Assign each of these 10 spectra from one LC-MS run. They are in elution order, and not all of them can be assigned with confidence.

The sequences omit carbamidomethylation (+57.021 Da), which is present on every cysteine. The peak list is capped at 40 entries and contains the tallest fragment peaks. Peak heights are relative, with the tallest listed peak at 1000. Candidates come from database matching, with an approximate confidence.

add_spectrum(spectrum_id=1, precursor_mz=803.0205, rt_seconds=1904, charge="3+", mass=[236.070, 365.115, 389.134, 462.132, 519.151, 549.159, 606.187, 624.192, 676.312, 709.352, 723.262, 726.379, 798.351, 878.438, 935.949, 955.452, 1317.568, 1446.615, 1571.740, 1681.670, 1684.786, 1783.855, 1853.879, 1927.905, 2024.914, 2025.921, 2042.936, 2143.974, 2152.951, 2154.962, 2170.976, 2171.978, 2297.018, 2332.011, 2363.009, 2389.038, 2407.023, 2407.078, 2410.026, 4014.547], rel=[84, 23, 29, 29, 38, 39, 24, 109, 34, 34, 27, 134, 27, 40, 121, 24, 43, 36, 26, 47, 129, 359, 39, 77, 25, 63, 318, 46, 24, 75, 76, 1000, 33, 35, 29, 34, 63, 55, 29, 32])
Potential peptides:
* KNPSGELPPGNHPNMNVSGDECG, 90%
Theoretical neutral mass: 2406.0329 Da
Backbone bonds with an ion: 8 of 22
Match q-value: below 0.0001
Neutral mass: 2406.040 Da
Matched peaks:
236.070 y2
365.115 y3
389.134 int SGDE
462.132 y4-H2O
519.151 y5-H2O
606.187 y6-H2O
624.192 y6
709.352 b7-NH3
723.262 y7
726.379 b7
935.949 b18^2
955.452 b19-H2O^2
1681.670 y16
1684.786 b16
1783.855 b17
1927.905 b19
2024.914 b20-H2O
2025.921 b20-NH3
2042.936 b20
2143.974 a21
2154.962 b21-NH3
2171.978 b21
2332.011 b22

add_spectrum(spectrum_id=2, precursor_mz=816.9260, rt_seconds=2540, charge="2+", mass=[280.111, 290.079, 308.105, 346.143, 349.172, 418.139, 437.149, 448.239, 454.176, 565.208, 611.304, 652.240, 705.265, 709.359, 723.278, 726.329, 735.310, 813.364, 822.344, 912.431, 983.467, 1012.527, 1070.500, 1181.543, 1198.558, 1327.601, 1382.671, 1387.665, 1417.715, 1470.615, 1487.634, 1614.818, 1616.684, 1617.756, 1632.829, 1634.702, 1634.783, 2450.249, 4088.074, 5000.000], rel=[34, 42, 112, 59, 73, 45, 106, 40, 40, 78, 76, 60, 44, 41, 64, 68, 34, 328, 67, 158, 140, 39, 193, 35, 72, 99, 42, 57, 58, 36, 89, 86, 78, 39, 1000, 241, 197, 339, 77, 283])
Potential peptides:
* SKYELHCLLNEVK, 90%
Theoretical neutral mass: 1631.8341 Da
Backbone bonds with an ion: 3 of 12
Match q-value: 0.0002
Neutral mass: 1631.837 Da
Matched peaks:
709.359 y11^2
1012.527 y8
1387.665 b11
1417.715 y11

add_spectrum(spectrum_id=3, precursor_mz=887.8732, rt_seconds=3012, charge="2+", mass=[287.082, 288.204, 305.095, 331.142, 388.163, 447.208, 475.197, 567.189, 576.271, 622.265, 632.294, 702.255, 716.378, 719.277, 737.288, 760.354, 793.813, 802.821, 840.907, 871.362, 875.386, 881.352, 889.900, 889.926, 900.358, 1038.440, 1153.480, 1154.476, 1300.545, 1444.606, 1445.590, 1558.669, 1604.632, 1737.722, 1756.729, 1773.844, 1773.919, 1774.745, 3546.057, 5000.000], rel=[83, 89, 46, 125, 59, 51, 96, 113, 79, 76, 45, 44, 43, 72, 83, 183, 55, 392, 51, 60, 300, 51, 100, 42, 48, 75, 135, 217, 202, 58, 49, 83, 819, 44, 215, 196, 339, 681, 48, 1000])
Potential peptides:
* GLCGSFDYDQDNDLR, 99%
Theoretical neutral mass: 1773.7264 Da
Backbone bonds with an ion: 10 of 14
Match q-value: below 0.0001
Neutral mass: 1773.732 Da
Matched peaks:
288.204 y2
331.142 b3
388.163 b4
475.197 b5
622.265 b6
632.294 y5
719.277 b7-H2O
737.288 b7
760.354 y6
793.813 y13-H2O^2
802.821 y13^2
875.386 y7
900.358 b8
1038.440 y8
1153.480 y9
1300.545 y10
1444.606 y12
1604.632 y13
1774.745 parent

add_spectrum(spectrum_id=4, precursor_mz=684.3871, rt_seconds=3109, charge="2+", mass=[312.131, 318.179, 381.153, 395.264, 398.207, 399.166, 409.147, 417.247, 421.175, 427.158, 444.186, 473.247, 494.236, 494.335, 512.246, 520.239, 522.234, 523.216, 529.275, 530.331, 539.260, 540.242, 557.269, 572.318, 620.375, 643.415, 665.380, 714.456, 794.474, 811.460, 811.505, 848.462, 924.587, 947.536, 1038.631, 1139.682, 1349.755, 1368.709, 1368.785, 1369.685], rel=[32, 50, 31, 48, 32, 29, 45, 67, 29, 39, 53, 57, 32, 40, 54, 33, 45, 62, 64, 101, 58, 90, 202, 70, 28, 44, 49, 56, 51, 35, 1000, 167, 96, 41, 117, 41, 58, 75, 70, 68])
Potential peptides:
* NGGTNIPAILVGNK, 99%
Theoretical neutral mass: 1366.7569 Da
Backbone bonds with an ion: 9 of 13
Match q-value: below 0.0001
Neutral mass: 1366.760 Da
Matched peaks:
312.131 b4-H2O
318.179 y3
395.264 int IPAI
417.247 y4
427.158 b5-NH3
444.186 b5
494.335 int PAILV
529.275 a6
530.331 y5
539.260 b6-H2O
540.242 b6-NH3
557.269 b6
643.415 y6
714.456 y7
794.474 y8-NH3
811.505 y8
924.587 y9
1038.631 y10
1139.682 y11

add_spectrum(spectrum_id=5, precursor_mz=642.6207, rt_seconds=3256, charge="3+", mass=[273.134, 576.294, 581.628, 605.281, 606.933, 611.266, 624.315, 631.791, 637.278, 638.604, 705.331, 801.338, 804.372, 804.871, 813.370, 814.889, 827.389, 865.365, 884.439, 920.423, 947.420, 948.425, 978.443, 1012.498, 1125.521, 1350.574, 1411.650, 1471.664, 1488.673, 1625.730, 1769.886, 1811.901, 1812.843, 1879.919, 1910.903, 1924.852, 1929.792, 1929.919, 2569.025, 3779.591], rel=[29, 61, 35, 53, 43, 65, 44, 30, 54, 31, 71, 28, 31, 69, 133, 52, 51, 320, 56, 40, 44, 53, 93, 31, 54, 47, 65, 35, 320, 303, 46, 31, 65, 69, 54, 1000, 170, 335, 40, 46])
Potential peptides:
* NWHPEHFLCELCQR, 99%
Theoretical neutral mass: 1924.8461 Da
Backbone bonds with an ion: 8 of 13
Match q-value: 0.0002
Neutral mass: 1924.840 Da
Matched peaks:
273.134 a2
576.294 y4
611.266 b9^2
624.315 int PEHFL
631.791 y9^2
705.331 y5
801.338 b6
804.372 y12-H2O^2
804.871 y12-NH3^2
813.370 y12^2
865.365 y6
948.425 b7
978.443 y7
1125.521 y8
1350.574 b10
1471.664 y11-NH3
1488.673 y11
1625.730 y12

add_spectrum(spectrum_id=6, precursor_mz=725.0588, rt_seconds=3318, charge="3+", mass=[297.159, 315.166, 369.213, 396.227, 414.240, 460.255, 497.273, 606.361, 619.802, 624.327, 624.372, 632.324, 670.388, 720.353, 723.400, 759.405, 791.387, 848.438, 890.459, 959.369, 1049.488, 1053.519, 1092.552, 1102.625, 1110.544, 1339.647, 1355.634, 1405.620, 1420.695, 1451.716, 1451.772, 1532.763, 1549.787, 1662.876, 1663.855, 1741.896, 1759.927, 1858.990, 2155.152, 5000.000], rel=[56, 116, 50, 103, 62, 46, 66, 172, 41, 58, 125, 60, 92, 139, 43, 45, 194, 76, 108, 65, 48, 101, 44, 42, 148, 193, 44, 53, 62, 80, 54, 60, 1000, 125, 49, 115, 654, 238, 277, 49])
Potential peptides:
* QSVVPLPITQGYVASDKENK, 99%
Theoretical neutral mass: 2172.1426 Da
Backbone bonds with an ion: 11 of 19
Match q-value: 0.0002
Neutral mass: 2172.155 Da
Matched peaks:
297.159 b3-H2O
315.166 b3
396.227 b4-H2O
414.240 b4
497.273 int PITQG
606.361 b6-H2O
619.802 y11^2
624.372 b6
720.353 y6
791.387 y7
890.459 y8
1053.519 y9
1102.625 b11-H2O
1110.544 y10
1339.647 y12
1532.763 y14-NH3
1549.787 y14
1662.876 y15
1759.927 y16
1858.990 y17

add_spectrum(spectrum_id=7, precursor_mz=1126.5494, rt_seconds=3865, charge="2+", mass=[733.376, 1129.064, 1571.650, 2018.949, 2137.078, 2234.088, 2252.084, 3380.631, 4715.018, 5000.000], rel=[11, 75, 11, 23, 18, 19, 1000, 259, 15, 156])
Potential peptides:
* EGEVILFHHEGGIDVGDVDSK, 60%
Neutral mass: 2251.084 Da
Matched peaks:
2018.949 b19
2252.084 parent

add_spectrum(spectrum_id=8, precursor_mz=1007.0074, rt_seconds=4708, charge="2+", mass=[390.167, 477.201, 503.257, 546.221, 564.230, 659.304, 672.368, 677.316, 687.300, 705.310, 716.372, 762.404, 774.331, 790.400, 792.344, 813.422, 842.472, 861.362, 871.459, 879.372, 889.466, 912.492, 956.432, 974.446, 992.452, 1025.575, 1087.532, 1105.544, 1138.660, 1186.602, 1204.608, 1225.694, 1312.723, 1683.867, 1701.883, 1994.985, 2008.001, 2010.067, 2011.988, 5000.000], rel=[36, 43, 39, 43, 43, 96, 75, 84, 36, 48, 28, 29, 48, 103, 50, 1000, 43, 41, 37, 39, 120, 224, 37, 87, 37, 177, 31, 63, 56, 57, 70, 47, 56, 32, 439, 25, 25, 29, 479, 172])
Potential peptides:
* IGTYVEVDMYGLPADTIR, 60%
Neutral mass: 2012.000 Da
Matched peaks:
672.368 y6
762.404 b7
842.472 y8

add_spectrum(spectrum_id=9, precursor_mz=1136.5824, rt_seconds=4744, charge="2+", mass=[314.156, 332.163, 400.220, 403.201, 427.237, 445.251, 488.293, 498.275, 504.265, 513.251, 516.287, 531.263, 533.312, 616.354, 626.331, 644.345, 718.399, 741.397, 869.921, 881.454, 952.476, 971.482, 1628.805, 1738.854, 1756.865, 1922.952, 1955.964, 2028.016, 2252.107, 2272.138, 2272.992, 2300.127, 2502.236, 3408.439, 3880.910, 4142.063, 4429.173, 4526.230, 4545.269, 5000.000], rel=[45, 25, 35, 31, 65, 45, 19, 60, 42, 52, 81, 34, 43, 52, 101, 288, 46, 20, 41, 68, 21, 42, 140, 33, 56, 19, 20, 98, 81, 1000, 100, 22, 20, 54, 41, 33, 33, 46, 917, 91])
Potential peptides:
* MISIAQPTEYGTVYTLDELK, 95%
Theoretical neutral mass: 2271.1345 Da
Backbone bonds with an ion: 10 of 19
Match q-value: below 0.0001
Neutral mass: 2271.150 Da
Matched peaks:
314.156 b3-H2O
332.163 b3
400.220 int SIAQ
427.237 b4-H2O
445.251 b4
488.293 a5
498.275 b5-H2O
504.265 y4
516.287 b5
626.331 b6-H2O
644.345 b6
718.399 y6
741.397 b7
869.921 y15-H2O^2
881.454 y7
971.482 b9
1628.805 y14
1738.854 y15-H2O
1756.865 y15
1922.952 y17-H2O
2028.016 y18
2272.138 parent

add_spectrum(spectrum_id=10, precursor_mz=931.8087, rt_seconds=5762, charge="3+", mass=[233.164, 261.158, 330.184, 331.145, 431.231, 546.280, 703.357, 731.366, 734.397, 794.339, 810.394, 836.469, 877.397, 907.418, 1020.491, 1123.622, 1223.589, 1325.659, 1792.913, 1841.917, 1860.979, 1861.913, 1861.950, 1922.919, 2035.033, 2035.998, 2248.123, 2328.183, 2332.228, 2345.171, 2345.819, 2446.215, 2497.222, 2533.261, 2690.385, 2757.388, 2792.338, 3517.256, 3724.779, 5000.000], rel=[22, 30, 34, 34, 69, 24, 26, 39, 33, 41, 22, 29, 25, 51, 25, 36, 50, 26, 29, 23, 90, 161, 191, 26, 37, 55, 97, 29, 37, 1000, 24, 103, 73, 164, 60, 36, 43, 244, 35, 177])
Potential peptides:
* FLSTPPDYSYALISDVSTHLYLYK, 90%
Theoretical neutral mass: 2792.3949 Da
Backbone bonds with an ion: 8 of 23
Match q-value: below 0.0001
Neutral mass: 2792.404 Da
Matched peaks:
233.164 a2
261.158 b2
330.184 b3-H2O
431.231 b4-H2O
836.469 y6
1123.622 y9
1223.589 y21^2
1325.659 y11
2035.998 y17
2248.123 y19
2328.183 y20-NH3
2345.171 y20
2446.215 y21
2533.261 y22

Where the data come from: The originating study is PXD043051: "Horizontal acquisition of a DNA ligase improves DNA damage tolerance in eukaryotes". Species: Adineta vaga. Sample details: material: whole animal soluble protein extract. Digestion: trypsin. Tandem mass spectra were obtained on timsTOF Pro.